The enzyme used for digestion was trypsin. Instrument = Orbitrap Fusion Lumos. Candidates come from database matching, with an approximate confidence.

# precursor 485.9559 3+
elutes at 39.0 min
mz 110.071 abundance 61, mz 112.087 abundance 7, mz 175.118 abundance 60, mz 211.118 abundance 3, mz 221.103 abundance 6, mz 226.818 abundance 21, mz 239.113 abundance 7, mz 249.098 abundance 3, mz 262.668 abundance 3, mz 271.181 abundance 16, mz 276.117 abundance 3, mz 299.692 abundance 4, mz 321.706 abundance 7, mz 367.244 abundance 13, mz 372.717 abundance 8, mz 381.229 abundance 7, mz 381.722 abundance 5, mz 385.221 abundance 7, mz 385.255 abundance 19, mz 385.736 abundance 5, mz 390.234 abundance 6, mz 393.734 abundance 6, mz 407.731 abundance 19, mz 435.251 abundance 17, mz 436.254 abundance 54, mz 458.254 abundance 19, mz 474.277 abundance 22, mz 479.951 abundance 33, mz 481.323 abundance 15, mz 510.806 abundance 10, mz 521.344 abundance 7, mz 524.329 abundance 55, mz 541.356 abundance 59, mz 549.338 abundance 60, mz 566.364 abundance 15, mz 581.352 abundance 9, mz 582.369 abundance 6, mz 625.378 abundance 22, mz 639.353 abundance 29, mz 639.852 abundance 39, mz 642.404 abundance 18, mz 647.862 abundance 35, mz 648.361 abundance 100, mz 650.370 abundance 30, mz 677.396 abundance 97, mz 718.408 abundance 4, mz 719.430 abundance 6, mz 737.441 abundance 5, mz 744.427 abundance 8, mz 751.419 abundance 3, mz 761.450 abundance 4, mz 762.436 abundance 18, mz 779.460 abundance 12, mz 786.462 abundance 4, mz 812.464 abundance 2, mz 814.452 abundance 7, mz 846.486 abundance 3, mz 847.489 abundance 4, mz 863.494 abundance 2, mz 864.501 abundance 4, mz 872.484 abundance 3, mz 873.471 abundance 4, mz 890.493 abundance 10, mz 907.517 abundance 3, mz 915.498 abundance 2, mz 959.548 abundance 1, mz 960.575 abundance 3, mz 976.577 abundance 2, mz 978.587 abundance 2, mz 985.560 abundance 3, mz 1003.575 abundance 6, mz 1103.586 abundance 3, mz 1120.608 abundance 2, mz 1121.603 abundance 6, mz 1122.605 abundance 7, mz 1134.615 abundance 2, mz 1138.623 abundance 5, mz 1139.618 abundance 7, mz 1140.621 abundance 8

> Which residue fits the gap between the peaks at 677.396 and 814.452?
The distance between the peaks is 137.056, which fits the residue mass of histidine (H), 137.059.

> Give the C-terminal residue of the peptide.
Arginine, R.

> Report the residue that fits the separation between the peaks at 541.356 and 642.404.
Spacing 101.048 -> threonine (T), residue mass 101.048.

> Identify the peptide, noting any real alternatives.
1. [TMTpro]-MLQHTPIRR | 0.99

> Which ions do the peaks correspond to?
- y1, 175.118
- y4, 541.356
- y4^2, 271.181
- y5, 642.404
- y5^2, 321.706
- y6, 779.460
- y6^2, 390.234
- y7, 907.517
- y8^2, 510.806
- b1, 436.254
- b2, 549.338
- b3, 677.396
- b4, 814.452
- b4^2, 407.731
- b5, 915.498
- b5^2, 458.254
- y4-17, 524.329
- y4-17^2, 262.668
- y5-17, 625.378
- y6-18, 761.450
- y6-17, 762.436
- y6-18^2, 381.229
- y6-17^2, 381.722
- y7-17, 890.493
- y8-17, 1003.575
- a2, 521.344
- a4, 786.462
- parent-18^3, 479.951
- internal HT-28, 211.118
- internal HT-18, 221.103
- internal HT, 239.113
- internal PIR, 367.244
- immonium H, 110.071
- immonium R-17, 112.087

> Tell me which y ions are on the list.
y1, y4, y5, y6, y7 and y8.